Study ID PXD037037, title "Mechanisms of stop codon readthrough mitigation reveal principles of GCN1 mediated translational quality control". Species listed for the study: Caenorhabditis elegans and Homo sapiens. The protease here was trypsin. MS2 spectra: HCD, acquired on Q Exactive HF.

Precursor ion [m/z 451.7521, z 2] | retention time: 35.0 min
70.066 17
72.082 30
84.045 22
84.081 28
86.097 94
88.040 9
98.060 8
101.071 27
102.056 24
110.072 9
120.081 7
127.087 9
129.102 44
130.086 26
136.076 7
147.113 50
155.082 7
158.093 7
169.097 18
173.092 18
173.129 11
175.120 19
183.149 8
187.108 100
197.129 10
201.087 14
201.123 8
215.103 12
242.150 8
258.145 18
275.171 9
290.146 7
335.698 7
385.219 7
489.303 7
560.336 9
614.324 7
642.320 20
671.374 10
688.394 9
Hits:
1. DVQATLQK (99%)
Modified residues: none
Chemical formula: C38H67N11O14
Precursor mass error: +3.0 ppm
Intensity explained: 71%
Bonds covered: 5 of 7
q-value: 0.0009
Source protein: NADPH--cytochrome P450 reductase (emb-8, Q09590)
Location: 623-630
Protein's organism: Caenorhabditis elegans
Observed mass: 901.490 Da
Residues whose order the peaks leave open: D1-V2, T5-L6
Assignments: 72.082 Imm-V | 84.045 Imm-Q-NH3 | 84.081 Imm-K-NH3 | 86.097 Imm-L/I | 88.040 a1 | 101.071 Imm-Q | 129.102 y1-H2O | 130.086 y1-NH3 | 147.113 y1 | 155.082 internal-AT-H2O | 173.092 internal-AT | 187.108 a2 | 215.103 b2 | 242.150 internal-LQ | 258.145 y2-NH3 | 275.171 y2 | 335.698 y6-H2O++ | 489.303 y4 | 560.336 y5 | 671.374 y6-NH3 | 688.394 y6